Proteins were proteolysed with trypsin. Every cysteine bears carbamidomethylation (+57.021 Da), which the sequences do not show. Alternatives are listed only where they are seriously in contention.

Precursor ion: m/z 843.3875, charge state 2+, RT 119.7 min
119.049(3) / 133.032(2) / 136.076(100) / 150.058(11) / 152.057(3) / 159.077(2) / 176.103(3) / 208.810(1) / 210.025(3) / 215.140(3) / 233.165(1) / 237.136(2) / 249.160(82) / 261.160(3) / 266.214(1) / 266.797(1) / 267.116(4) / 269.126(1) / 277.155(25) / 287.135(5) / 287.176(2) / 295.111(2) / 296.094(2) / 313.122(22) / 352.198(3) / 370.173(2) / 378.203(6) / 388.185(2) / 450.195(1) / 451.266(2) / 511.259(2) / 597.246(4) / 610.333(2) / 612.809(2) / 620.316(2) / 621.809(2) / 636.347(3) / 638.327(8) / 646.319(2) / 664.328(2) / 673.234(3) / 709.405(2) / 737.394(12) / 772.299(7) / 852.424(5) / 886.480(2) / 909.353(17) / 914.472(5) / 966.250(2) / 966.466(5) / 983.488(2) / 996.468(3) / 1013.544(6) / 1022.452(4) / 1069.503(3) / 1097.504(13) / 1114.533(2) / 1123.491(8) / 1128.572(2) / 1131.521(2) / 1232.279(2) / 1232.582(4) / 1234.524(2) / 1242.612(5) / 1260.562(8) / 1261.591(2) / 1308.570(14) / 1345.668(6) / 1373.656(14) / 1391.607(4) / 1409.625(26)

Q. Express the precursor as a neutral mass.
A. Subtract 1.00728 from the m/z and multiply the result by 2: 1684.760 Da.

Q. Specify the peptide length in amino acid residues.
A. Number of residues: 15.

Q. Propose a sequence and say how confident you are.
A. YITGQTIHVN[Deamidated]GGMYM
Est. probability: 0.99
Competing matches: none found

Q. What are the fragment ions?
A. 136.076 -> imm Y, 150.058 -> y1, 159.077 -> internal-TG, 215.140 -> internal-IT, 237.136 -> internal-HV, 249.160 -> a2, 269.126 -> internal-TGQ-H2O, 277.155 -> b2, 287.135 -> internal-TGQ, 295.111 -> y2-H2O, 313.122 -> y2, 352.198 -> internal-TIH, 378.203 -> b3, 388.185 -> internal-TGQT, 451.266 -> internal-TIHV, 612.809 -> b12-H2O^2+, 621.809 -> b12^2+, 646.319 -> b6-H2O, 664.328 -> b6, 673.234 -> y6, 772.299 -> y7, 886.480 -> a8, 909.353 -> y8, 914.472 -> b8, 1013.544 -> b9, 1022.452 -> y9, 1123.491 -> y10, 1128.572 -> b10, 1234.524 -> y11-NH3, 1242.612 -> b12, 1308.570 -> y12, 1373.656 -> b13, 1391.607 -> y13-H2O, 1409.625 -> y13